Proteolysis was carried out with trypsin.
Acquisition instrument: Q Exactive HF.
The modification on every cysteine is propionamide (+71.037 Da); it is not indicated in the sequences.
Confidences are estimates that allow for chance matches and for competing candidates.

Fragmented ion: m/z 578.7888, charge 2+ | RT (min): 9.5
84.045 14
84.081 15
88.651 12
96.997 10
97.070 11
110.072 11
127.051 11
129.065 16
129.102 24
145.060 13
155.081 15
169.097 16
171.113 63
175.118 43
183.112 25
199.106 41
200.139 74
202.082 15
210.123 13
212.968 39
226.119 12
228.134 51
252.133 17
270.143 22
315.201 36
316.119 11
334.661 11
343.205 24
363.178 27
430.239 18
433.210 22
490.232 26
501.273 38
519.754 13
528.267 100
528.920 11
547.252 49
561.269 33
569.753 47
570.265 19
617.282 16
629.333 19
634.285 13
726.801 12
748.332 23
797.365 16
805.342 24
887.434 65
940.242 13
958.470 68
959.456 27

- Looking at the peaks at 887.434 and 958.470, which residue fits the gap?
  The two peaks differ by 71.036; this matches alanine (A), residue mass 71.037.

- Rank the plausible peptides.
  #1 TPAGSNQASPAR	near certain

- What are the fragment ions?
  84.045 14 imm. Q-NH3
84.081 15 ?
88.651 12 ?
96.997 10 ?
97.070 11 ?
110.072 11 ?
127.051 11 int GS-H2O
129.065 16 int AG
129.102 24 ?
145.060 13 int GS
155.081 15 ?
169.097 16 int PA
171.113 63 a2+
175.118 43 y1+
183.112 25 ?
199.106 41 b2+
200.139 74 ?
202.082 15 int SN
210.123 13 ?
212.968 39 ?
226.119 12 int PAG
228.134 51 ?
252.133 17 b3-H2O+
270.143 22 b3+
315.201 36 ?
316.119 11 ?
334.661 11 ?
343.205 24 y3+
363.178 27 ?
430.239 18 y4+
433.210 22 ?
490.232 26 ?
501.273 38 y5+
519.754 13 y11-NH3++
528.267 100 y11++
528.920 11 ?
547.252 49 ?
561.269 33 ?
569.753 47 ?
570.265 19 precursor-NH3++
617.282 16 ?
629.333 19 y6+
634.285 13 ?
726.801 12 ?
748.332 23 ?
797.365 16 ?
805.342 24 ?
887.434 65 y9+
940.242 13 ?
958.470 68 y10+
959.456 27 ?